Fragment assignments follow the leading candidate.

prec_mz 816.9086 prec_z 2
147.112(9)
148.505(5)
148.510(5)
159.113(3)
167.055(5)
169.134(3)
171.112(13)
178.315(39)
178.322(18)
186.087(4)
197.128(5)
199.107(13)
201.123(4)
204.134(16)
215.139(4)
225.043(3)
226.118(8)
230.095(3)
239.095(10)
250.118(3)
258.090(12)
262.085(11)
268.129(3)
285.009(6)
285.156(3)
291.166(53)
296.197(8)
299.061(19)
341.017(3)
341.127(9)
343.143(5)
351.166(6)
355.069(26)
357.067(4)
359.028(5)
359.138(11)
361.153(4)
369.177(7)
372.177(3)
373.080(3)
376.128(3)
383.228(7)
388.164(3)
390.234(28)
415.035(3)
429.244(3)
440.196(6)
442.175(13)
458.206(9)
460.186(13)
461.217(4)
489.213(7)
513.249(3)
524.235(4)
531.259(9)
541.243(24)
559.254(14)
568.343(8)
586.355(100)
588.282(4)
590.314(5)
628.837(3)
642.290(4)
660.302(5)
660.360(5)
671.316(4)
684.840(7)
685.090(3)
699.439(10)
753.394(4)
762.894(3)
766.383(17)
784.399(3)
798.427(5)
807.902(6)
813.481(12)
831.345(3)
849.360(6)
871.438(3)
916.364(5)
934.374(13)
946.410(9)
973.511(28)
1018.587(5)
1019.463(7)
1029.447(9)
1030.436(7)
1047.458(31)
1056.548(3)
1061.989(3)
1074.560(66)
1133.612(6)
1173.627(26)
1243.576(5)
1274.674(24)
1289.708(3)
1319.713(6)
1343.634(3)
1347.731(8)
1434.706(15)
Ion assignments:
| m/z | ion |
|---|---|
| 147.11 | y1 +K |
| 204.13 | y2 +G |
| 291.17 | y3 +S |
| 390.23 | y4 +V |
| 586.36 | y6 +PV |
| 699.44 | y7 +I |
| 813.48 | y8 +N |
| 1074.56 | y10 +SC(pam) |
| 1173.63 | y11 +V |
| 1274.67 | y12 +T |
| 1434.71 | y13 +C(cam) |
| 766.38 | y14^2 +P |
| 199.11 | b2 +TP |
| 359.14 | b3 +C(cam) |
| 460.19 | b4 +T |
| 559.25 | b5 +V |
| 934.37 | b8 +SC(pam)N |
| 1047.46 | b9 +I |
| 1243.58 | b11 +PV |
| 568.34 | y6-18 |
| 1056.55 | y10-18 |
| 628.84 | y12-18^2 |
| 341.13 | b3-18 |
| 442.18 | b4-18 |
| 541.24 | b5-18 |
| 916.36 | b8-18 |
| 1029.45 | b9-18 |
| 1030.44 | b9-17 |
| 171.11 | a2 |
| 531.26 | a5 |
| 1019.46 | a9 |
| 807.90 | precursor-18^2 |
| 169.13 | internal PV-28 |
| 197.13 | internal PV |
| 201.12 | internal TV |
| 230.10 | internal PC(cam)-28 |
| 258.09 | internal PC(cam) |
| 262.09 | internal C(cam)T |
| 296.20 | internal PVV |
| 343.14 | internal C(cam)TV-18 |
| 361.15 | internal C(cam)TV |
| 376.13 | internal SC(pam)N |
| 383.23 | internal PVVS |
| 458.21 | internal PC(cam)TV |
| 489.21 | internal SC(pam)NI |
Possible sequences:
#1 TPC(cam)TVSC(pam)NIPVVSGK, more likely than not

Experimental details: This one is from Homo sapiens. The digest was prepared with trypsin. Which fragmentation method? HCD.